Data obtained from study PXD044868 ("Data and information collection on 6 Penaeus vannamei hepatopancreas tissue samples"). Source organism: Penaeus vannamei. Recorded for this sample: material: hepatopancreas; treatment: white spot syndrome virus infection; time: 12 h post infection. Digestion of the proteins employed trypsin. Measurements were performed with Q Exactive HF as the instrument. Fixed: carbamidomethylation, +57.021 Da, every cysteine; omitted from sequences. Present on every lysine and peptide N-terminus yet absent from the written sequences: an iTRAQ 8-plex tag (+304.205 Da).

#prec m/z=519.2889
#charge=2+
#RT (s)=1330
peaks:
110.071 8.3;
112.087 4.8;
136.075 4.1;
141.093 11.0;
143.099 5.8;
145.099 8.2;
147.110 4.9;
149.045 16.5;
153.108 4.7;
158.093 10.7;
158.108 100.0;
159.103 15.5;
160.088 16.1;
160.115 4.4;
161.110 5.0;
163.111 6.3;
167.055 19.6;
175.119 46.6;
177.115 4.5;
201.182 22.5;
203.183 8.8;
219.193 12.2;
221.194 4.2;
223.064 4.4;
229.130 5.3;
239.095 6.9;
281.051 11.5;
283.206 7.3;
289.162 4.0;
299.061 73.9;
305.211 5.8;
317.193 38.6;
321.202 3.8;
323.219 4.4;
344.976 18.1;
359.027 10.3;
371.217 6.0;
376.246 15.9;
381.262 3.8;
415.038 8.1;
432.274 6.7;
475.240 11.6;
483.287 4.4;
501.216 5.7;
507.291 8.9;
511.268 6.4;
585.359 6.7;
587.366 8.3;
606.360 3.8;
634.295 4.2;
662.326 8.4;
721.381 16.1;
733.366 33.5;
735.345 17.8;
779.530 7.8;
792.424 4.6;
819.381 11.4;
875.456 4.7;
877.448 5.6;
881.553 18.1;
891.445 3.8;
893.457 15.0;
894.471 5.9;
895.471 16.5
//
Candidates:
- AMVDAAR [confident]
Precursor error: -0.9 ppm
Matched intensity: 21%
Bond coverage: 6 of 6
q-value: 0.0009
Observed mass: 1036.563 Da
Annotated peaks: imm R-NH3 = 112.087 | y1-NH3+ = 158.093 | y1+ = 175.119 | y2-NH3+ = 229.130 | cleaved tag = 305.211 | y3+ = 317.193 | b1+ = 376.246 | b2+ = 507.291 | b3+ = 606.360 | y6+ = 662.326 | b4+ = 721.381 | b5+ = 792.424